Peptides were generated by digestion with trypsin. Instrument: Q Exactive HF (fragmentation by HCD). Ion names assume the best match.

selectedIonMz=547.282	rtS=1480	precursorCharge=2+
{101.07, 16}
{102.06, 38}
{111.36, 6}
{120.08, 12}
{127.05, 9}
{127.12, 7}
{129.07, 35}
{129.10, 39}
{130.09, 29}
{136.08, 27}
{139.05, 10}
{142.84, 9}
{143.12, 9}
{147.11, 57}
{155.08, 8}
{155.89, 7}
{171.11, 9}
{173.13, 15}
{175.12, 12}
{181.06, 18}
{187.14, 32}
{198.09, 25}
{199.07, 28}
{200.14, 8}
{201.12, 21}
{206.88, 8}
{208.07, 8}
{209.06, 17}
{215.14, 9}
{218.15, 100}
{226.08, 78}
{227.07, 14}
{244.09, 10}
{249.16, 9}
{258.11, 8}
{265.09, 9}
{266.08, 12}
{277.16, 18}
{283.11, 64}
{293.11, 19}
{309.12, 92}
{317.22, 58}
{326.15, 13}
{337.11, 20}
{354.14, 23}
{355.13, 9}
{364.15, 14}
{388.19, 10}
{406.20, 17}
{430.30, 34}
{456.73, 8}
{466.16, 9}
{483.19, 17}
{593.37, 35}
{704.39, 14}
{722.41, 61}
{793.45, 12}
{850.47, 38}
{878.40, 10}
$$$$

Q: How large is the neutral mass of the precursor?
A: Subtract 1.00728 from the m/z and multiply the result by 2: 1092.549 Da.

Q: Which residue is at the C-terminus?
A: Lysine, written K.

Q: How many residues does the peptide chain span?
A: 10 residues long.

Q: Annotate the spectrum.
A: 218.15 -> y_2, 226.08 -> b_2-18, 283.11 -> b_3-18, 722.41 -> y_6, 317.22 -> y_3, 147.11 -> y_1, 129.10 -> y_1-18, 850.47 -> y_8, 102.06 -> a_1, 129.07 -> internal GA, 593.37 -> y_5, 430.30 -> y_4, 130.09 -> y_1-17, 136.08 -> immonium Y, 354.14 -> b_4-18, 201.12 -> y_2-17, 293.11 -> internal EY, 277.16 -> internal YL, 406.20 -> internal EYL, 483.19 -> b_5-18, 101.07 -> internal GA-28, 704.39 -> y_6-18, 227.07 -> b_2-17, 364.15 -> internal AEY, 793.45 -> y_7, 244.09 -> b_2, 388.19 -> internal EYL-18, 355.13 -> b_4-17, 143.12 -> internal VA-28, 171.11 -> internal VA, 249.16 -> internal YL-28, 258.11 -> internal GAE, 200.14 -> y_2-18

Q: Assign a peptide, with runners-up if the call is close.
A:
- ENGAEYLVAK - 99%

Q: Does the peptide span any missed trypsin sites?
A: No site was missed.